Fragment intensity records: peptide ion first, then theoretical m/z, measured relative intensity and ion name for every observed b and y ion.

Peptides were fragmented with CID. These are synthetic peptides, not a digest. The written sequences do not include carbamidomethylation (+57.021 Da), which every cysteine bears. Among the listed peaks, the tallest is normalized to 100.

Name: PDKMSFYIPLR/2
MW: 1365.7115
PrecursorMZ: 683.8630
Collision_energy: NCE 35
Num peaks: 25
213.087 3 b2
288.203 2 y2
341.182 20 b3
385.256 58 y3
404.739 2 y6²⁺
448.255 1 y7²⁺
472.222 38 b4
491.739 2 b8²⁺
498.340 24 y4
513.776 2 y8²⁺
540.265 3 b9²⁺
559.254 14 b5
577.823 81 y9²⁺
596.807 3 b10²⁺
635.337 19 y10²⁺
661.403 68 y5
706.323 16 b6
808.472 30 y6
869.386 18 b7
895.504 100 y7
982.470 56 b8
1026.544 62 y8
1154.639 8 y9
1192.607 6 b10
1269.666 1 y10

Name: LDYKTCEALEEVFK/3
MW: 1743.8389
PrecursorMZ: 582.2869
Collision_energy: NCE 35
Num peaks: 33
229.118 10 b2
261.650 2 y4²⁺
294.181 6 y2
326.171 1 y5²⁺
382.713 7 y6²⁺
391.181 2 b6²⁺
392.182 3 b3
393.250 4 y3
418.232 3 y7²⁺
455.702 9 b7²⁺
482.753 9 y8²⁺
491.221 20 b8²⁺
520.277 3 b4
522.292 12 y4
547.763 16 b9²⁺
562.768 4 y9²⁺
612.284 4 b10²⁺
613.292 3 y10²⁺
621.324 2 b5
651.335 30 y5
676.806 7 b11²⁺
677.340 13 y11²⁺
726.340 7 b12²⁺
758.871 100 y12²⁺
764.419 23 y6
781.355 12 b6
799.874 5 b13²⁺
816.385 38 y13²⁺
835.456 8 y7
910.398 4 b7
964.499 2 y8
981.435 9 b8
1094.519 1 b9

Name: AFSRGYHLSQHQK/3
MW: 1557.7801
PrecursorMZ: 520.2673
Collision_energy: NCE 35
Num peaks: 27
219.113 2 b2
275.171 8 y2
306.145 1 b3
314.164 3 y5²⁺
341.669 2 b6²⁺
370.706 19 y6²⁺
410.198 100 b7²⁺
412.230 14 y3
439.236 10 y7²⁺
462.246 11 b4
466.741 54 b8²⁺
510.257 50 b9²⁺
540.289 6 y4
549.278 3 y9²⁺
574.286 12 b10²⁺
627.321 81 y5
642.815 44 b11²⁺
670.845 36 y11²⁺
682.331 17 b6
706.845 84 b12²⁺
740.405 46 y6
744.379 8 y12²⁺
819.390 35 b7
877.464 1 y7
932.474 5 b8
1019.506 1 b9
1147.564 6 b10

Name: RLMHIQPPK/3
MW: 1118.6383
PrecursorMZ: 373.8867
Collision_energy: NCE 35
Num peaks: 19
147.113 26 y1
235.142 4 y4²⁺
244.166 12 y2
270.192 42 b2
291.684 18 y5²⁺
326.192 21 b5²⁺
341.218 70 y3
360.214 16 y6²⁺
390.221 100 b6²⁺
401.233 26 b3
425.734 4 y7²⁺
438.747 74 b7²⁺
469.277 35 y4
482.276 19 y8²⁺
487.274 30 b8²⁺
538.292 70 b4
582.361 14 y5
651.376 11 b5
779.435 19 b6

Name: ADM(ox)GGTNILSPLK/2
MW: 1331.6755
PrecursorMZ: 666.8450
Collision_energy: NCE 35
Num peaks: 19
260.197 3 y2
334.107 6 b3
357.250 47 y3
391.128 3 b4
444.282 100 y4
448.150 3 b5
549.197 5 b6
557.366 32 y5
573.813 45 y11²⁺
631.326 9 y12²⁺
776.324 15 b8
784.493 14 y7
885.540 10 y8
889.408 44 b9
942.562 13 y9
976.440 25 b10
999.583 35 y10
1146.619 1 y11
1186.577 10 b12

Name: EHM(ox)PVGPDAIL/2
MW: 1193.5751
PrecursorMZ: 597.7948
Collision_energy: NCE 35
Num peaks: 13
245.186 4 y2
414.144 3 b3
431.250 2 y4
475.705 35 b9²⁺
528.303 4 y5
532.247 100 b10²⁺
585.324 12 y6
610.265 9 b5
667.287 3 b6
781.445 3 y8
879.367 2 b8
950.404 18 b9
1063.488 2 b10

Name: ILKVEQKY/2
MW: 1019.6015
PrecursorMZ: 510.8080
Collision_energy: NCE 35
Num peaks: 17
182.081 27 y1
227.175 12 b2
284.142 12 y4²⁺
310.176 27 y2
355.270 7 b3
356.224 5 b6²⁺
397.724 100 y6²⁺
420.271 22 b7²⁺
438.235 15 y3
454.339 32 b4
567.277 10 y4
583.381 15 b5
666.346 34 y5
711.440 22 b6
794.441 46 y6
839.535 15 b7
907.525 2 y7

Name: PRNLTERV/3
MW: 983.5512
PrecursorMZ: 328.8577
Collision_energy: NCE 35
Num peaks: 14
184.606 9 b3²⁺
241.148 34 b4²⁺
252.642 15 y4²⁺
254.161 12 b2
274.187 12 y2
291.672 46 b5²⁺
309.184 8 y5²⁺
356.193 3 b6²⁺
368.204 36 b3
403.230 100 y3
434.243 14 b7²⁺
444.257 20 y7²⁺
481.288 23 b4
504.278 65 y4

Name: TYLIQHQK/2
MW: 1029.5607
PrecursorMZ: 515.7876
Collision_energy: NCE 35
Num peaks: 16
265.118 61 b2
275.171 12 y2
327.190 2 y5²⁺
378.202 42 b3
378.706 6 b6²⁺
383.732 58 y6²⁺
412.230 24 y3
442.735 1 b7²⁺
465.264 20 y7²⁺
491.286 8 b4
540.289 35 y4
619.345 3 b5
653.373 73 y5
756.404 19 b6
766.457 100 y6
884.462 10 b7